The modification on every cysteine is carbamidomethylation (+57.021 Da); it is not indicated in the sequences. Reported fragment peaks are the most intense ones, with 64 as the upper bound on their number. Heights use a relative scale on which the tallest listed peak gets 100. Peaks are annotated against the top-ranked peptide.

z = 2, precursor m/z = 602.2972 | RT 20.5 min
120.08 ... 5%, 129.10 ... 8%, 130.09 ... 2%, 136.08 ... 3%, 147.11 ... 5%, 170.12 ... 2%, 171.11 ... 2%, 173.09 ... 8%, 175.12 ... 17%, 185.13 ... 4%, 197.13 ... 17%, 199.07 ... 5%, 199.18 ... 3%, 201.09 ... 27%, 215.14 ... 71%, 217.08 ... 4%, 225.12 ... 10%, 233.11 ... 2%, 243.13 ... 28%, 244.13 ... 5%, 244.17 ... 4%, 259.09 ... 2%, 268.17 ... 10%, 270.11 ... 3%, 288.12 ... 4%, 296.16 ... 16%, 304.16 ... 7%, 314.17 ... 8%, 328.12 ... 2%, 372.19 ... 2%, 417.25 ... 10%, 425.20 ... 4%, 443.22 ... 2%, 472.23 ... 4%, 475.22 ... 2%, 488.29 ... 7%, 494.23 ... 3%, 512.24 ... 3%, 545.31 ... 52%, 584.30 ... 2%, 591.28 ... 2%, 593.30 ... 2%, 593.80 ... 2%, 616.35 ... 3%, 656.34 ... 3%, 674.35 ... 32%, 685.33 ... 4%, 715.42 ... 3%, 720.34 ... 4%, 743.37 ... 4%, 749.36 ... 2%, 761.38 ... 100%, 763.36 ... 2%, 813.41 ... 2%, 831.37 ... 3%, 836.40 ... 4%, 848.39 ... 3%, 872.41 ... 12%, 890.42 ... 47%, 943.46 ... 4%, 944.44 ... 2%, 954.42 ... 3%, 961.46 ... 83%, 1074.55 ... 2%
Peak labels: 175.12 y1 +R; 304.16 y2 +E; 417.25 y3 +L; 488.29 y4 +A; 545.31 y5 +G; 674.35 y6 +E; 761.38 y7 +S; 890.42 y8 +E; 961.46 y9 +A; 1074.55 y10 +L; 243.13 b2 +EL; 314.17 b3 +A; 443.22 b4 +E; 656.34 y6-H2O; 743.37 y7-H2O; 372.19 y7-H2O^2; 872.41 y8-H2O; 943.46 y9-H2O; 944.44 y9-NH3; 472.23 y9-H2O^2; 225.12 b2-H2O; 296.16 b3-H2O; 425.20 b4-H2O; 512.24 b5-H2O; 215.14 a2; 173.09 int AE-CO; 185.13 int LA; 199.07 int ES-H2O; 201.09 int AE; 217.08 int ES; 270.11 int AES-H2O; 288.12 int AES
Top candidate: ELAESEGALER, probability 0.99
Modified residues: none
Calculated monoisotopic mass: 1202.5779 Da
Intensity explained: 83%
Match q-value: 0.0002
Neutral mass: 1202.580 Da

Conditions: The proteins underwent trypsin digestion. The peptide ions were fragmented by HCD; the mass spectrometer was LTQ Orbitrap Elite.